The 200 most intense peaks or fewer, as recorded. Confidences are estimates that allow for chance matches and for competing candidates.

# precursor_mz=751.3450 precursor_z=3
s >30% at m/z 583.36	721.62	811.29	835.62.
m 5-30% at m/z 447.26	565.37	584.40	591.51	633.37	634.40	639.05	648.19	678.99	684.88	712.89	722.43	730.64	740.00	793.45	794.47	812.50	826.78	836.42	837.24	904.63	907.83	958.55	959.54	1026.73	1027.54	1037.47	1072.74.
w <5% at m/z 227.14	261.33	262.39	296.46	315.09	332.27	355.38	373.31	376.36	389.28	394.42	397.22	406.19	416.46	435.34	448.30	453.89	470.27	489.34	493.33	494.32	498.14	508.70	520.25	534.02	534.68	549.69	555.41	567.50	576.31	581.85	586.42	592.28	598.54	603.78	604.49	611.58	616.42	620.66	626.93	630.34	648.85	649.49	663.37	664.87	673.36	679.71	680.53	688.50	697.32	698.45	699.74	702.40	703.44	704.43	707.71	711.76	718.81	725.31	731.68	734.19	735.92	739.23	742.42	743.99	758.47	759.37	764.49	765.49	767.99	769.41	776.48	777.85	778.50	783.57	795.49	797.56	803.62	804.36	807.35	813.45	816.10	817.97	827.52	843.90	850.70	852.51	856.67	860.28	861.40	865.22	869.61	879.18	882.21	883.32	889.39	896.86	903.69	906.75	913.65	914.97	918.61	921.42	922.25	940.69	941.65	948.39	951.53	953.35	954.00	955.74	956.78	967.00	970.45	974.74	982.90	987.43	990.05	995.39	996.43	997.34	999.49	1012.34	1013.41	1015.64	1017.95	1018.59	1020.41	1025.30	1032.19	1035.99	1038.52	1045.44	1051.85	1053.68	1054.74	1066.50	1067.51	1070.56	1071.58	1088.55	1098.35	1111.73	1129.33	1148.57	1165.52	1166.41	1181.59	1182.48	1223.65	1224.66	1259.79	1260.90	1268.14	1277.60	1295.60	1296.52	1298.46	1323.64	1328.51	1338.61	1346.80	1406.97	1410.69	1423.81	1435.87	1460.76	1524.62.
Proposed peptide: LSPEGVDIFLDC[Carbamidomethyl]LC[Carbamidomethyl]GEDANK
Confidence: confident, 99%
Could also be: none
PTMs: carbamidomethylation on C12 and carbamidomethylation on C14; Monoisotopic mass: 2251.0137 Da; Intensity explained: 45%; Cleavages seen: 12 of 19; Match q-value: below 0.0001; Residues the ladder does not order: L1-S2, P3-E4, G5-V6, C12-C14, A18-K20
Assignments: y14(2+) (835.62), y12(2+) or b13-H2O(2+) (721.62), b6 (583.36), b8 (811.29), y7 or b8-H2O (793.45), b6+i (584.40), y11(2+) (648.19), y18(2+) (1026.73), y6 (633.37), y4 (447.26), b6-H2O (565.37), y6+i (634.40), b9 (958.55), y16(2+) (913.65), b10 (1071.58), y13(2+) (777.85), y9 (1066.50), b7 (698.45), y5 (576.31), y10 (1181.59), y10+i (1182.48), y3 (332.27), y4+i (448.30)

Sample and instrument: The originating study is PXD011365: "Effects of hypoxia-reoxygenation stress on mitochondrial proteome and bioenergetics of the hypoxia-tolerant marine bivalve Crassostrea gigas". The sample was prepared from Magallana gigas. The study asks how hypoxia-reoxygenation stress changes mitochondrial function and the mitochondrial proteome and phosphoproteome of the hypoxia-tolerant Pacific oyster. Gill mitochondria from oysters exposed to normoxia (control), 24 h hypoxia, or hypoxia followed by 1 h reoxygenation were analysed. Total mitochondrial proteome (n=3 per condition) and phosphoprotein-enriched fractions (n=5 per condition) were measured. Conditions of this sample: material: gill mitochondria; extract: phosphoprotein-enriched mitochondrial proteins. Proteins were digested with trypsin. Frag. method: CID. Expect fragment mass errors of up to 0.5 m/z.